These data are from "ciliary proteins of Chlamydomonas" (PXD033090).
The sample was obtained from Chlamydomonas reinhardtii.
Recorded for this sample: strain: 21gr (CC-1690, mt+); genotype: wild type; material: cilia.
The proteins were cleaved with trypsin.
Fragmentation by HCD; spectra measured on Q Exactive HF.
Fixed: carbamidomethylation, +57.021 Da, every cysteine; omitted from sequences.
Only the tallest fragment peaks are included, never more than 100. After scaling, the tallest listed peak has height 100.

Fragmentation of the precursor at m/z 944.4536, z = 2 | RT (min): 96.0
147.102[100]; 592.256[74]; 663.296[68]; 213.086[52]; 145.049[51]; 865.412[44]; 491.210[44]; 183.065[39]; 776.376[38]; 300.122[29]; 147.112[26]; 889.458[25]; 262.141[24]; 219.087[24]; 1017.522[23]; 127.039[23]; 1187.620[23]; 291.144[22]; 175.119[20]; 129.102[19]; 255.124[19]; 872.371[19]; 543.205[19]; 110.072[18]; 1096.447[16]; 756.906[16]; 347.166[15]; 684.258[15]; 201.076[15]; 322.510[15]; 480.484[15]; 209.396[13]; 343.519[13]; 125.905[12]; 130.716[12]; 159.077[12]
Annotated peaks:
129.102	y1-H2O
147.112	y1
159.077	b2
262.141	y2
491.210	y5
543.205	internal PDSGGE
592.256	y6
663.296	y7
776.376	y8
865.412	y18 2+
889.458	y9
1017.522	y10
1187.620	y12
Best hit: SAPDSGGEGLQLLATGGDDK (prob. 0.99)
Formula: C77H126N22O33
Theoretical neutral mass: 1886.8858 Da
Mass error: +3.6 ppm
Bonds covered: 10 of 19
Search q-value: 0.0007
Measured neutral mass: 1886.893 Da